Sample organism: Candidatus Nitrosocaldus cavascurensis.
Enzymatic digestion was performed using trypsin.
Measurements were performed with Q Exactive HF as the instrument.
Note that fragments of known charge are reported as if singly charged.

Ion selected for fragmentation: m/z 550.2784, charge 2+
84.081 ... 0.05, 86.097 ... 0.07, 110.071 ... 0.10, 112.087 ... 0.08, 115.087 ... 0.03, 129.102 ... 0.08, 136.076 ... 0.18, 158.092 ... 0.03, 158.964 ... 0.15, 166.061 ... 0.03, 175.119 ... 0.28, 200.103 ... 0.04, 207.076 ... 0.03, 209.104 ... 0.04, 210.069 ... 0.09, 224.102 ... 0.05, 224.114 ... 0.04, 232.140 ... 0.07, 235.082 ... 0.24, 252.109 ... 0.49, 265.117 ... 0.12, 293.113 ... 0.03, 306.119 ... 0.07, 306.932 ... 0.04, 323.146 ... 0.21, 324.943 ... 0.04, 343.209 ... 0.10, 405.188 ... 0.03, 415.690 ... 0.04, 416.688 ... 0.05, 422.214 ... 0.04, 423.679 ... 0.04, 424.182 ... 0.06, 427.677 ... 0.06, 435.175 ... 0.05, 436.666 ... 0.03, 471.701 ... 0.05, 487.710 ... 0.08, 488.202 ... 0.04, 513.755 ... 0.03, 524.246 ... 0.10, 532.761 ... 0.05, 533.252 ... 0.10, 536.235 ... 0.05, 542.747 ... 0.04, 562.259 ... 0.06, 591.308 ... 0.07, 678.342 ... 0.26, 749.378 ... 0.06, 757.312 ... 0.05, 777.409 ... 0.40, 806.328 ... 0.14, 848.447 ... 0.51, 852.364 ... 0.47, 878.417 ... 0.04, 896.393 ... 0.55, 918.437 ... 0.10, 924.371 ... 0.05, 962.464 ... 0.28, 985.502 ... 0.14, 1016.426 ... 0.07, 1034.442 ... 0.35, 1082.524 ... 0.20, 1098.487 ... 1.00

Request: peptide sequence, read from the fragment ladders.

The precursor at m/z 550.2784, charge 2+, has a neutral mass of 1098.542 Da.

y series, read from the C-terminus, starting from water plus a proton (19.018):
y1 175.119: +156.101 = R
y 591.308: +416.189 = a gap (residues unknown)
y 678.342: +87.034 = S
y 777.409: +99.067 = V
y 848.447: +71.038 = A
y 985.502: +137.055 = H
Gap from the last y ion to MH+: 114.05 = N

Take a proton (1.007) as the start and read the b series from the N-terminus:
b2 252.109: +251.102 = maybe H + N; order not shown
b3 323.146: +71.037 = A
b4 422.214: +99.068 = V

Reading, N- to C-terminus: NHAVS<gap 416.189>R (unresolved stretches are given as masses).

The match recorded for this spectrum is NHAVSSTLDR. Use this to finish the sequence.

416.189: STLD, 416.191 by calculation
Total: 1098.542 Da calculated, 1098.542 Da from the precursor.

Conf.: almost certain, 99%
Peaks accounted for: 848.447: y8, 252.109: b2, 777.409: y7, 175.119: y1, 678.342: y6, 235.082: b2-NH3, 323.146: b3, 985.502: y9, 110.071: imm. H, 112.087: imm. R-NH3, 306.119: b3-NH3, 591.308: y5, 86.097: imm. L/I, 422.214: b4, 224.114: a2, 158.092: y1-NH3, 405.188: b4-NH3